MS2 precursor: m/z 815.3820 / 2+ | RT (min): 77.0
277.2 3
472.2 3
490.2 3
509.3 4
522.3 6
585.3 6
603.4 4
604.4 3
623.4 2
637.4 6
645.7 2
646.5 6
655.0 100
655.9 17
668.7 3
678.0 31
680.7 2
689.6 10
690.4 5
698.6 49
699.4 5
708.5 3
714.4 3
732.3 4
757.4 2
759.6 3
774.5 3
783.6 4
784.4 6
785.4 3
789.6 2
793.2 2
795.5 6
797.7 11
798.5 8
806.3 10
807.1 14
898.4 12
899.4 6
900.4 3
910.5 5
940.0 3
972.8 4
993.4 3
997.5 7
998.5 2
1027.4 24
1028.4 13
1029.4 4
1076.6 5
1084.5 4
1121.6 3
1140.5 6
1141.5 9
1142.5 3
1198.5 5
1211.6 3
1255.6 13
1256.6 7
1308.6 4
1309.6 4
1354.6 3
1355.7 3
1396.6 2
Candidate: SFSPAIENFQQM[+15.9949]SK, probability 0.99
Formula: C71H108N18O24S
Calculated monoisotopic mass: 1628.7505 Da
Precursor error: -0.6 ppm
Explained intensity: 56%
Bonds covered: 10 of 13
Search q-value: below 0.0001
Measured neutral mass: 1628.749 Da
Fragment ions:
- b5-H2O, 472.2
- b5, 490.2
- y4, 509.3
- b6-H2O, 585.3
- b6, 603.4
- y5, 637.4
- y11++, 655.0
- y12-H2O++, 689.6
- y12++, 698.6
- b7-H2O, 714.4
- b7, 732.3
- y6, 784.4
- y6 13C, 785.4
- precursor-H2O++, 806.3
- y7, 898.4
- y7 13C, 899.4
- b9, 993.4
- y8, 1027.4
- y8 13C, 1028.4
- b10, 1121.6
- y9, 1140.5
- y10, 1211.6
- y11, 1308.6
- y11 13C, 1309.6
- b12, 1396.6

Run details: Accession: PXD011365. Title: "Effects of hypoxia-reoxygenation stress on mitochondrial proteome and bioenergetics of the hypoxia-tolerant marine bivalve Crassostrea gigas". The sample material stems from Magallana gigas. Sample conditions: material: gill mitochondria; extract: phosphoprotein-enriched mitochondrial proteins. Peptides were generated by digestion with trypsin. Fragmentation = CID. Low-resolution MS/MS; allow 0.5 m/z on fragment masses.